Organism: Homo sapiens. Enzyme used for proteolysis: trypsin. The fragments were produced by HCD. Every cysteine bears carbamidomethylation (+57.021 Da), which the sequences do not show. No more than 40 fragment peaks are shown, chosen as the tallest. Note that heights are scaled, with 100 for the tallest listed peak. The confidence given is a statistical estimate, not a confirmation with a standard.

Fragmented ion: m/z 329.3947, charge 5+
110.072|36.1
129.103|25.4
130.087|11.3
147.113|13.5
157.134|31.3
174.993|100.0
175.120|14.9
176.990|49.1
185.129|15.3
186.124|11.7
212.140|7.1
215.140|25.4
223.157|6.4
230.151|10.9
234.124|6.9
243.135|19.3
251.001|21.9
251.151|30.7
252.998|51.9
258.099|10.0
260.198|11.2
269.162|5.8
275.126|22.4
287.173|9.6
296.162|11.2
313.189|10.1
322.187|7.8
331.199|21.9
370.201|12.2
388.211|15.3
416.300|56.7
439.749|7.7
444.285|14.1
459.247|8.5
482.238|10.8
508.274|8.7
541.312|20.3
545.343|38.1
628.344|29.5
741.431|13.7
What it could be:
#1 KTTLALHHLSSGHLK 99%
Precursor mass error: +3.4 ppm; Bond coverage: 10 of 14; Taxon: Homo sapiens; Order not fixed by the main ion series: K1-T2, A5-L6, S11-H13
Peak annotations: 147.113 is y1+ +K, 260.198 is y2+ +L, 541.312 is y5+ +SGH, 628.344 is y6+ +S, 741.431 is y7+ +L, 439.749 is y8++ +H, 508.274 is y9++ +H, 230.151 is b2+ +KT, 331.199 is b3+ +T, 444.285 is b4+ +L, 129.103 is y1-H2O+, 130.087 is y1-NH3+, 212.140 is b2-H2O+, 313.189 is b3-H2O+, 322.187 is internal ALH, 388.211 is internal LHH, 459.247 is internal ALHH, 110.072 is imm H